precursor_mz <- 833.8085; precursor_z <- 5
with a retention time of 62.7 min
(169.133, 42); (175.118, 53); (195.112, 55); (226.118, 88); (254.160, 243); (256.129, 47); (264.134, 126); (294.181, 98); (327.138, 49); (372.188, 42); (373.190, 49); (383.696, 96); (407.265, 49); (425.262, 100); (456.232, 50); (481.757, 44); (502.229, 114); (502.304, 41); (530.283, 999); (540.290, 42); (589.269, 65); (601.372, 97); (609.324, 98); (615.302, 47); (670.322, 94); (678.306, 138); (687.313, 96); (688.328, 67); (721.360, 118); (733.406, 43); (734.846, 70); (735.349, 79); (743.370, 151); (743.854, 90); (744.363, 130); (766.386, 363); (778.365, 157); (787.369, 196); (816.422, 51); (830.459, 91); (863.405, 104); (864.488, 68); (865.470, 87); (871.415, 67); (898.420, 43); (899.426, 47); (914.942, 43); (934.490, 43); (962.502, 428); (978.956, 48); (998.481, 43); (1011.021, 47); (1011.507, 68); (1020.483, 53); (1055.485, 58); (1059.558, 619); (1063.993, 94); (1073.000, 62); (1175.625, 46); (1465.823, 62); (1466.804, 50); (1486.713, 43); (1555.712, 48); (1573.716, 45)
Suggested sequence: RPHHSQPASAC[Carbamidomethyl]GSLSPASQTSPPS[Phospho]PPPPLVPPVPEDLHR
Match probability: 80%
Not ruled out: RPHHSQPASAC[Carbamidomethyl]GSLSPASQTS[Phospho]PPSPPPPLVPPVPEDLHR (confidence 10%)
Neutral mass: 4164.006 Da
Fragment ions (first sequence):
mz,ion
175.118,y1
195.112,PP internal
226.118,QP internal
254.160,b2
256.129,y6^3
294.181,VPP internal
372.188,b6^2
383.696,y6^2
407.265,PPLV internal
425.262,y3
456.232,b8^2
481.757,y8^2
502.304,PPPPL internal
530.283,y9^2
540.290,y4
601.372,PPPPLV internal
615.302,b5
678.306,b13-18^2
687.313,b13^2
733.406,y13^2
734.846,b14-18^2
735.349,b14-17^2
743.370,b6
743.854,b14^2
766.386,y6
778.365,b15-18^2
787.369,b15^2
830.459,y15^2
865.470,y7
871.415,b17^2
914.942,b18^2
962.502,y8
978.956,b19^2
998.481,b9
1011.021,y18^2
1020.483,b20-18^2
1059.558,y9
1063.993,b21-18^2
1073.000,b21^2
1465.823,y13
1486.713,b14
1555.712,b15-18
1573.716,b15

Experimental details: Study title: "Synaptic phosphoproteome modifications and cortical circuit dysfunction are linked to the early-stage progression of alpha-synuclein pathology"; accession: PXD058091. Species sampled: Mus musculus. Recorded for this sample: strain: C57; material: sensorimotor cortex homogenate; treatment: alpha-synuclein preformed fibrils; time: 3 months post-injection; extract: phosphopeptide enrichment (PolyMAC). Cleaved with trypsin. Fragmentation was carried out by HCD, with Orbitrap Fusion Lumos as the instrument.